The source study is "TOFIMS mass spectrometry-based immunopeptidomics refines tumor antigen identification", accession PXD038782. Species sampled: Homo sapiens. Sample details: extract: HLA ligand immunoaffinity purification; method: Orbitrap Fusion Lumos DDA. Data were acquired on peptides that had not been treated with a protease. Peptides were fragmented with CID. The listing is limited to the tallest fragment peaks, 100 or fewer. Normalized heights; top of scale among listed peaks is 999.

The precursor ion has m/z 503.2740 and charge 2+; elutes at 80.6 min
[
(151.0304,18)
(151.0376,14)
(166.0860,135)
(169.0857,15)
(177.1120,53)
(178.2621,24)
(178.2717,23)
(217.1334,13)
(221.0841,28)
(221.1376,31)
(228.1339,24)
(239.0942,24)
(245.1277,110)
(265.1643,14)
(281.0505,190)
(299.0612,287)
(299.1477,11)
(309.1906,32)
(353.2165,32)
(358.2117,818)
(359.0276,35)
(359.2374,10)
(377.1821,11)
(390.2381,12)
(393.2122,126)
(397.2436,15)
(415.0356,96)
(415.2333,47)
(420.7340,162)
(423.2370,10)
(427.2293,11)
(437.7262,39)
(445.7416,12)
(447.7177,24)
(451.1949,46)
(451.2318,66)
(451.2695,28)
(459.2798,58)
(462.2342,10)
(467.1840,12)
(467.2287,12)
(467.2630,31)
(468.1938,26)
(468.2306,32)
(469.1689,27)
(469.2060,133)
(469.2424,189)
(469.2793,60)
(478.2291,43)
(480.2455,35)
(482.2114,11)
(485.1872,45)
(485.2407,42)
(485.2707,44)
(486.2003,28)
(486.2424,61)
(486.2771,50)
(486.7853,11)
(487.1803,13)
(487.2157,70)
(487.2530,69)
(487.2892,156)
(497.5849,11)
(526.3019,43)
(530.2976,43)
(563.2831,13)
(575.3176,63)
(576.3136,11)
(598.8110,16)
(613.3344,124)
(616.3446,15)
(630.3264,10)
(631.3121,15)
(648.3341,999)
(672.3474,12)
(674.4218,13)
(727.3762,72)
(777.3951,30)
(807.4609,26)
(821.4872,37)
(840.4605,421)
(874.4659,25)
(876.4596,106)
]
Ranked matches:
#1 PFIPASNLF (toss-up)
#2 PFLPASNLF (long shot)
Observed mass: 1004.533 Da
Fragment ions (best match): {"y6": 648.3341, "b3": 358.2117, "b8": 840.4605, "y1": 166.0860, "y3": 393.2122, "b6": 613.3344, "b2": 245.1277, "b7": 727.3762, "b5": 526.3019, "y4": 480.2455, "int. NL": 228.1339, "y6-NH3": 631.3121, "a2": 217.1334, "y4-H2O": 462.2342, "y6-H2O": 630.3264}